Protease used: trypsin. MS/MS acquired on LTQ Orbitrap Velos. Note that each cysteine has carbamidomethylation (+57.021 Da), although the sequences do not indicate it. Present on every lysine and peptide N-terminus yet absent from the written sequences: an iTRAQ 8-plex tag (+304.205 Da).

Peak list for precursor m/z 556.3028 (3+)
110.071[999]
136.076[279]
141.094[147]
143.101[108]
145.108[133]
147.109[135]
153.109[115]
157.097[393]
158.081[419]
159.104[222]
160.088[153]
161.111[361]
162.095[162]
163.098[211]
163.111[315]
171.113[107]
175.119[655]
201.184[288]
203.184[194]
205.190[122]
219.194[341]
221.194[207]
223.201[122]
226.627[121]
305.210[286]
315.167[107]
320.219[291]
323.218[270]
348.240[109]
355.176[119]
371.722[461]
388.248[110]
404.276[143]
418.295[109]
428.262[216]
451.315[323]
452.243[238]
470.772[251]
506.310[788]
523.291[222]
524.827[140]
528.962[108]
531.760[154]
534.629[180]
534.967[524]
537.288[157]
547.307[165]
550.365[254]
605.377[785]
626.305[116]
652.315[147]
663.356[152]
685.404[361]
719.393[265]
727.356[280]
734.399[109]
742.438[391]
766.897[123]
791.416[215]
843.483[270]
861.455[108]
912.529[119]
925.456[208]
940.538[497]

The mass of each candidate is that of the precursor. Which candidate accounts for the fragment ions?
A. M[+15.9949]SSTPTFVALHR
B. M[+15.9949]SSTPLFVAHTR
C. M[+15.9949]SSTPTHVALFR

Option C.

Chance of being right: 99%
What each peak is: 110.071 = H immonium, 175.119 = y1, 305.210 = whole tag, 371.722 = y6^2, 452.243 = b1, 470.772 = y8^2, 506.310 = y4, 531.760 = b7^2, 534.967 = parent-CH4SO^3, 605.377 = y5, 626.305 = b3, 727.356 = b4, 742.438 = y6, 843.483 = y7, 925.456 = b6, 940.538 = y8